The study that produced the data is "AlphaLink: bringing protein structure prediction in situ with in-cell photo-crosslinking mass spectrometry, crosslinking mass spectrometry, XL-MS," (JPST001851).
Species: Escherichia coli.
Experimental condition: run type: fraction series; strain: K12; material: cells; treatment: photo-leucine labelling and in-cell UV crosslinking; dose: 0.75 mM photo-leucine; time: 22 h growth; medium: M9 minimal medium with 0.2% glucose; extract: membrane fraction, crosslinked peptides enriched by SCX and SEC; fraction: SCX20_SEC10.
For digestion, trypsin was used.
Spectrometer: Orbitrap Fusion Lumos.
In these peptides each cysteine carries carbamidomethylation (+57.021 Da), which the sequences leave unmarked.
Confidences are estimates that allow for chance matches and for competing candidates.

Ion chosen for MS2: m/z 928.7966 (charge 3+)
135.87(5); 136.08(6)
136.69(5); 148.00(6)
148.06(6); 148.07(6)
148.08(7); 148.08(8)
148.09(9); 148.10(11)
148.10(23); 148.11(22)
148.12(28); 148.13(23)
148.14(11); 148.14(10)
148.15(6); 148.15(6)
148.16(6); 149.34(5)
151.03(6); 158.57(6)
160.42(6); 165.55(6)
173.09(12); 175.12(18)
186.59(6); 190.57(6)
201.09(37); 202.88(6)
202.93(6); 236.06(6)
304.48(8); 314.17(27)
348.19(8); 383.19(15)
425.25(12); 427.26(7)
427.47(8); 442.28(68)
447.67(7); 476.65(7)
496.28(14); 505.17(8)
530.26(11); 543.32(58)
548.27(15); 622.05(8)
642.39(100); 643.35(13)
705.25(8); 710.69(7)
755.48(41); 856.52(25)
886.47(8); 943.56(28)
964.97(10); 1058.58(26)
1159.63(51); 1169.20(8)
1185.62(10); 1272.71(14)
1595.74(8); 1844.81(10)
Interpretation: AEIFSLFAENNM(ox)ELTDSTIVTPGLR (confidence 0.99)
Chemical formula: C122H194N30O42S
Theoretical neutral mass: 2783.3688 Da
Precursor mass error: -0.3 ppm
Bond coverage: 13 of 24
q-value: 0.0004
Observed mass: 2783.368 Da
Labelled peaks:
- 175.12: y1
- 442.28: y4
- 543.32: y5
- 642.39: y6
- 755.48: y7
- 856.52: y8
- 943.56: y9
- 1058.58: y10
- 1159.63: y11
- 1272.71: y12
- 201.09: b2
- 314.17: b3
- 548.27: b5
- 425.25: y4-NH3
- 530.26: b5-H2O
- 643.35: b6-H2O
- 173.09: a2
- 348.19: int(IFS)
- 505.17: int(ENNM(ox))